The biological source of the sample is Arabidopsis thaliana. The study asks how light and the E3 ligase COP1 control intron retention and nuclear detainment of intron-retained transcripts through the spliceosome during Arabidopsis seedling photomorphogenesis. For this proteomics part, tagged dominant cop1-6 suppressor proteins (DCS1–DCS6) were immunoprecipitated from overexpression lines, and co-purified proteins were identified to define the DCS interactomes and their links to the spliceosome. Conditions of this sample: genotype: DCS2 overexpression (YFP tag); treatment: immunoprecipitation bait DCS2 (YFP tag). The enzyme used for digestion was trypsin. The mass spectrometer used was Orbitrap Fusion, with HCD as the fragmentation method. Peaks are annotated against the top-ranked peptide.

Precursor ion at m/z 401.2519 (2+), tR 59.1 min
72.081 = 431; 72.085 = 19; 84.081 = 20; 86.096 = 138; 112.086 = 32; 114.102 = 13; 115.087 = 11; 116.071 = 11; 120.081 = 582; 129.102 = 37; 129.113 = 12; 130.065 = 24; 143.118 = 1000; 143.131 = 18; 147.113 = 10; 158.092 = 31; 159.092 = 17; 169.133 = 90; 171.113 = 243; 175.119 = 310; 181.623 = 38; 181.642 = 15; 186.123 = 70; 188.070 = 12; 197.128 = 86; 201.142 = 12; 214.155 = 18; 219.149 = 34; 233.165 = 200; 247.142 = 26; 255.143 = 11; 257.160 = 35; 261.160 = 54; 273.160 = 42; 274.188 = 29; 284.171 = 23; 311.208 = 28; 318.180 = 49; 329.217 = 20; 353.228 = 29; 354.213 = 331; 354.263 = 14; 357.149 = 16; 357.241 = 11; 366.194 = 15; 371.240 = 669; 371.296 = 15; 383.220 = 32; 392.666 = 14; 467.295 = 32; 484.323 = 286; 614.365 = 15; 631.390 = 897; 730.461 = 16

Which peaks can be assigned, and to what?
175.119 y1+ +R; 274.188 y2+ +V; 371.240 y3+ +P; 484.323 y4+ +L; 631.390 y5+ +F; 730.461 y6+ +V; 171.113 b2+ +AV; 318.180 b3+ +F; 158.092 y1-NH3+; 257.160 y2-NH3+; 353.228 y3-H2O+; 354.213 y3-NH3+; 467.295 y4-NH3+; 614.365 y5-NH3+; 143.118 a2+; 169.133 int(PV-CO); 197.128 int(PV); 219.149 int(VF-CO); 233.165 int(FL-CO); 247.142 int(VF); 261.160 int(FL); 72.081 imm(V); 86.096 imm(L/I); 112.086 imm(R-NH3); 120.081 imm(F); 129.113 imm(R)

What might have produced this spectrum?
1) AVFLPVR - 0.99

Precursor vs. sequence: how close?
The calculated m/z is 401.2527, so the error is -2.0 ppm.

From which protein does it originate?
GMP synthase [glutamine-hydrolyzing] (At1g63660, Q9CAD1), residues 458 to 464 (other genes whose proteins hold it: 3).